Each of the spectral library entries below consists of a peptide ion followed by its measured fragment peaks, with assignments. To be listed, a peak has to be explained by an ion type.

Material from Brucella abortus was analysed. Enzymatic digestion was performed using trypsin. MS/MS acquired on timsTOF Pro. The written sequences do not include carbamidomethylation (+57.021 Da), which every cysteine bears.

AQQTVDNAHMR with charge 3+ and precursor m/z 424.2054
306.158 = 23 (y2); 363.154 = 11 (y6-H2O 2+); 372.169 = 15 (y6 2+); 426.196 = 20 (y3-NH3);
430.193 = 8 (int. TVDN); 438.175 = 7 (int. DNAH); 443.218 = 53 (y3); 514.258 = 51 (y4);
527.741 = 10 (y9-NH3 2+); 528.240 = 12 (y9-NH3 2+ M+1); 591.273 = 11 (y10-H2O 2+); 611.267 = 16 (y5-NH3);
628.303 = 58 (y5); 726.301 = 32 (y6-NH3); 743.327 = 100 (y6); 842.391 = 14 (y7);
843.400 = 15 (y7 M+1); 943.452 = 11 (y8)
Conf.: very high